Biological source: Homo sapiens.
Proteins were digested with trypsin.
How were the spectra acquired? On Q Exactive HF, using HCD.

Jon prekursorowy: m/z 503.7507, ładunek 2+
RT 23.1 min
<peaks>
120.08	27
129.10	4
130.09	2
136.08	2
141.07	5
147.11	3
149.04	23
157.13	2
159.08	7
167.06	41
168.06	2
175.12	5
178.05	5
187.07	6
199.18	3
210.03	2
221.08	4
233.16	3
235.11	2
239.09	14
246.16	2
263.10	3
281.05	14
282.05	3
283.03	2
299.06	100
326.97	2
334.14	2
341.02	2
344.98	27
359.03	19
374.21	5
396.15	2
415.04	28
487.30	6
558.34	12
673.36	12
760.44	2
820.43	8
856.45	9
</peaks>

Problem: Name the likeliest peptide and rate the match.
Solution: GEFDALQAR
Reliability: secure, 99%

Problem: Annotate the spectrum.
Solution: 120.08 is immonium F; 159.08 is a2; 175.12 is y1; 187.07 is b2; 246.16 is y2; 334.14 is b3; 374.21 is y3; 487.30 is y4; 558.34 is y5; 673.36 is y6; 820.43 is y7

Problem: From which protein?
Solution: Endoplasmic reticulum metallopeptidase 1 (ERMP1, Q7Z2K6), residues 105 to 113.

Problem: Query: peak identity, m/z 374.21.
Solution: Peak m/z 374.21 -> y3: the last 3 residues (QAR), charge 1+.